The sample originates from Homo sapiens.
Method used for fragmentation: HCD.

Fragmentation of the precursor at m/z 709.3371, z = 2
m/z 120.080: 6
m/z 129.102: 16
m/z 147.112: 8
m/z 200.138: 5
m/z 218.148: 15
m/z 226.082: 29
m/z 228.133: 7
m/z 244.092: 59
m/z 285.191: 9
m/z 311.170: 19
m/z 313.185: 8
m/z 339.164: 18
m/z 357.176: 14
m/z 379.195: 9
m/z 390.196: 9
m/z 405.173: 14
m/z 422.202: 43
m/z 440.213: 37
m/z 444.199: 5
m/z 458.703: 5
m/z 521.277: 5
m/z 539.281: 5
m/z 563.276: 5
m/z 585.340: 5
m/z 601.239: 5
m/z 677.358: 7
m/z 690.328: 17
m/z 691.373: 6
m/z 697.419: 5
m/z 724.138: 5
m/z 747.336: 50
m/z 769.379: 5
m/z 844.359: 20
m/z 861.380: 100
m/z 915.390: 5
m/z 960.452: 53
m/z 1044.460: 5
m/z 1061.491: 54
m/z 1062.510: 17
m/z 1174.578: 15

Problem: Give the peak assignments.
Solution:
y1 147.11
y3 390.20
y7 747.34
y8 861.38
y9 960.45
y10 1061.49
y11 1174.58
b2 244.09
b3 357.18
y1-H2O 129.10
y8-NH3 844.36
y10-NH3 1044.46
b2-H2O 226.08
b3-H2O 339.16
b4-H2O 440.21
b5-H2O 539.28
int NL-CO 200.14
int NL 228.13

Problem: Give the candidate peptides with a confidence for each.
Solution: ENLTVNGGGWNEK, high

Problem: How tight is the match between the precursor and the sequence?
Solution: Theoretical m/z 709.3390; mass error -2.6 ppm.